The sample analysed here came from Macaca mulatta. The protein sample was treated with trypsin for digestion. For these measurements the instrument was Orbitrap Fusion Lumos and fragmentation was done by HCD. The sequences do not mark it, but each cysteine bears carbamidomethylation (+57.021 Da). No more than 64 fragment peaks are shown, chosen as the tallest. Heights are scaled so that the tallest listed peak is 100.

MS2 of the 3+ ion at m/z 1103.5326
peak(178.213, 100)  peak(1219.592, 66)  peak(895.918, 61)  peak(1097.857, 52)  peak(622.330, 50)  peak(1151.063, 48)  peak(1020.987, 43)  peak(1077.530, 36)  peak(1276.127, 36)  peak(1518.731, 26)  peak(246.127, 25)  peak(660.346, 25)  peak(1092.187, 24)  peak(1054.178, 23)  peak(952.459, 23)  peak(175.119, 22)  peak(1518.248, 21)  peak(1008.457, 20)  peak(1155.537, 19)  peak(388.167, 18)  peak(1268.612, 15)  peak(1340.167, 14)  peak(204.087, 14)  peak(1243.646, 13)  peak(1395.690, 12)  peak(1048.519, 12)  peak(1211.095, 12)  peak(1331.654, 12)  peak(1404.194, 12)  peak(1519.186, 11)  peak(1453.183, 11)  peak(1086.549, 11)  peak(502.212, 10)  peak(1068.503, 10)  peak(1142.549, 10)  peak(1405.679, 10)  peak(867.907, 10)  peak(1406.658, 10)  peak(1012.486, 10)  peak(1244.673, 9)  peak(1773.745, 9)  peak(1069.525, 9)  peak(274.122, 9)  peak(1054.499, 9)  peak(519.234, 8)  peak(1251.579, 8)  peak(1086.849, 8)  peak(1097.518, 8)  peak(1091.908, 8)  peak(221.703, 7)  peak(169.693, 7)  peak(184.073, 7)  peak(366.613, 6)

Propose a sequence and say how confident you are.
CLNNQQLHFLHIGSCQDGRQLEWGLER
Posterior probability: 0.99

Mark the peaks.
{"175.119": "y1", "660.346": "y5", "1243.646": "y10", "622.330": "y10(2+)", "895.918": "y15(2+)", "952.459": "y16(2+)", "1020.987": "y17(2+)", "1077.530": "y18(2+)", "1151.063": "y19(2+)", "1219.592": "y20(2+)", "1276.127": "y21(2+)", "1340.167": "y22(2+)", "1404.194": "y23(2+)", "1518.248": "y25(2+)", "274.122": "b2", "388.167": "b3", "502.212": "b4", "1155.537": "b9", "1268.612": "b10", "1405.679": "b11", "1142.549": "y19-NH3(2+)", "1331.654": "y22-NH3(2+)", "1395.690": "y23-NH3(2+)", "246.127": "a2", "1097.518": "precursor-H2O(3+)", "1097.857": "precursor-NH3(3+)"}

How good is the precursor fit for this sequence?
The theoretical value, m/z 1103.5315, yields a relative error of +1.0 ppm.